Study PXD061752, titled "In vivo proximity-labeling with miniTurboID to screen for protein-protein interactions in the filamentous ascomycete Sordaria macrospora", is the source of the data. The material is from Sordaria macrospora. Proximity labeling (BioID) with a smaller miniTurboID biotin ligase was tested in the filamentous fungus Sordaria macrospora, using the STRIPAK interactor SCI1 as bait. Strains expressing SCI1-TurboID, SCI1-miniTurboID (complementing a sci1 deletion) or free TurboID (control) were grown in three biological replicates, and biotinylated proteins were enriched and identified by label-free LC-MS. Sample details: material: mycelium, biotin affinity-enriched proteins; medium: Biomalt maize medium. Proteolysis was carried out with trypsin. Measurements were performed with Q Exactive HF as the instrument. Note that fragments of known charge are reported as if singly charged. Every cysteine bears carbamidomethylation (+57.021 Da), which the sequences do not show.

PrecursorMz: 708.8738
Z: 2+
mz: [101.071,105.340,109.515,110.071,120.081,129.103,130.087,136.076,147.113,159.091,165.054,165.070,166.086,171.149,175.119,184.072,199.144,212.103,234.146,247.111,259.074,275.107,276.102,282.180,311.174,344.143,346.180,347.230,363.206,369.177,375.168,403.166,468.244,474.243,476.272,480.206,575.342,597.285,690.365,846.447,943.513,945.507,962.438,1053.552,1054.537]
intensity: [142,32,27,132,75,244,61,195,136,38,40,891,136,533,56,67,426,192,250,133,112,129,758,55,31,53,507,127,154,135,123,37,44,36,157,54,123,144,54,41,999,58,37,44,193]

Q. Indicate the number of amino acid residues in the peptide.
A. The peptide has 13 residues.

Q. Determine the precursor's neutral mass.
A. With 1.00728 as the proton mass, (m/z − 1.00728) × 2 = 1415.733 Da.

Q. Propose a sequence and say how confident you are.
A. VVM[+15.9949]QPGVDVEISK
Est. probability: 0.99

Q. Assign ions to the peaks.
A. 147.11 y1, 234.15 y2, 347.23 y3, 476.27 y4, 575.34 y5, 690.37 y6, 943.51 y9, 199.14 b2, 346.18 b3, 474.24 b4, 129.10 y1-H2O, 130.09 y1-NH3, 1053.55 y10-H2O, 1054.54 y10-NH3, 282.18 b3-CH4SO, 171.15 a2, 247.11 int VM[+15.9949], 276.10 int M[+15.9949]Q, 344.14 int DVE, 369.18 int PGVD, 375.17 int VM[+15.9949]Q, 468.24 int PGVDV, 597.29 int PGVDVE, 101.07 immonium Q

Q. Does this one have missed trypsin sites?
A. Zero missed sites.

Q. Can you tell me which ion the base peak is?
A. m/z 943.513 is due to y9, that is, the last 9 residues (PGVDVEISK), charge 1+.

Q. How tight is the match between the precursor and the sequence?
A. m/z calculated: 708.8738. Resulting error: 0.0 ppm.